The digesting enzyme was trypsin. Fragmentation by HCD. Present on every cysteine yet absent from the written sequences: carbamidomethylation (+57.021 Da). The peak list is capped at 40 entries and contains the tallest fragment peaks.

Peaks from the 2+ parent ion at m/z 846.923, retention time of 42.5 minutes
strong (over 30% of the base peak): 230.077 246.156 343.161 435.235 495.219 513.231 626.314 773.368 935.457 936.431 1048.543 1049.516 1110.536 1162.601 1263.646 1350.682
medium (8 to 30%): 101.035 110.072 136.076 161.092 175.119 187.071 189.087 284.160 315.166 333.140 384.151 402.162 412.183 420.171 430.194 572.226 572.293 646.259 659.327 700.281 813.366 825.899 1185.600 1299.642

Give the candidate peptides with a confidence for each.
1. (carb)-GELSTLLYNSHPYR [90%]

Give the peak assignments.
101.035 = b1+; 110.072 = H immonium; 136.076 = Y immonium; 161.092 = int ST-CO; 175.119 = y1+; 189.087 = int ST; 230.077 = b2+; 315.166 = a3+; 343.161 = b3+; 412.183 = b4-H2O+; 430.194 = b4+; 435.235 = y3+; 513.231 = b5-H2O+; 572.293 = y4+; 626.314 = b6-H2O+; 659.327 = y5+; 773.368 = y6+; 936.431 = y7+; 1049.516 = y8+; 1162.601 = y9+; 1263.646 = y10+; 1350.682 = y11+

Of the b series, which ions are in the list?
b1, b2, b3 and b4.

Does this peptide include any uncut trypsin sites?
No.